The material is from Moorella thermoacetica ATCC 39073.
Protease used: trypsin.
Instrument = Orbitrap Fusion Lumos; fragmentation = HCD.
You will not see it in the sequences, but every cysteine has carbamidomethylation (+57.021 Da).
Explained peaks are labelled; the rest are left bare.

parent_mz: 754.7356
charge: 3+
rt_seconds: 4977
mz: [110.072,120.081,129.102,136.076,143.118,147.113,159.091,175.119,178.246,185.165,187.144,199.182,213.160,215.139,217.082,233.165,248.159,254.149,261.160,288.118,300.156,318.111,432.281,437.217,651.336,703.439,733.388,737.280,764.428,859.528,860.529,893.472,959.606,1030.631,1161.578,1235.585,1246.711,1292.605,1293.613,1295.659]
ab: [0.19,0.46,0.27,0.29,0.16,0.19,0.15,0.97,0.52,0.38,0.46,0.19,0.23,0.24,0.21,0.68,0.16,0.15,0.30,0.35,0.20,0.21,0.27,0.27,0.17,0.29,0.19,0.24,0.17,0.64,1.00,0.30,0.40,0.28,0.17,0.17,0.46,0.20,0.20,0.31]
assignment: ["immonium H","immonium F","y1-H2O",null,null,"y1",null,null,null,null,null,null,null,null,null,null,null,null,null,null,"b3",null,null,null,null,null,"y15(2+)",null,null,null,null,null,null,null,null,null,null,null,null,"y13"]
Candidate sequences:
1) EGIEGLVVIGGDGSFHGAVHLAK [about even, 60%]